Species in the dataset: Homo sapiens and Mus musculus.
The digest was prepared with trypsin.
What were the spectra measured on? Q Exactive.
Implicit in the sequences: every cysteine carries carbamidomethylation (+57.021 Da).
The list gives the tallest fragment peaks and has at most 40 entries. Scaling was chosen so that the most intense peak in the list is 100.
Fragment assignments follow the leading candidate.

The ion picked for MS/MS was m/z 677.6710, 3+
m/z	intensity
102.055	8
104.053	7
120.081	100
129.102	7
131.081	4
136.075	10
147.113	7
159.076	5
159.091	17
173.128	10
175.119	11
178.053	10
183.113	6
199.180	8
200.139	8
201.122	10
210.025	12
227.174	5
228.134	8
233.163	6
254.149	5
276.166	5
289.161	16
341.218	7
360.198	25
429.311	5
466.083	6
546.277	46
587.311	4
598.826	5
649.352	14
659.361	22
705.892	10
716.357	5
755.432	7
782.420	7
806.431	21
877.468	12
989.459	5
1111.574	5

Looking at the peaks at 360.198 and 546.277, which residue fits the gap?
Observed 186.079, residue mass 186.079, matched to tryptophan (W).

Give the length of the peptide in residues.
The peptide has 19 residues.

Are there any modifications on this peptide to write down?
No modification to report.

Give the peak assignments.
102.055 -> Imm-E, 104.053 -> Imm-M, 120.081 -> Imm-F, 131.081 -> internal SA-CO, 159.076 -> internal SA, 159.091 -> Imm-W, 173.128 -> a2, 175.119 -> y1, 183.113 -> b2-H2O, 201.122 -> b2, 254.149 -> b3-H2O, 289.161 -> y3, 360.198 -> y4, 546.277 -> y5, 659.361 -> y6, 806.431 -> y7, 877.468 -> y8, 989.459 -> b10-H2O, 1111.574 -> y10

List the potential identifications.
LSASSLTMESFAFLWAGGR
Probability: 99%
Competing matches: none close

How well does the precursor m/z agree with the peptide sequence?
Against the calculated m/z of 677.6717, the error is -1.0 ppm.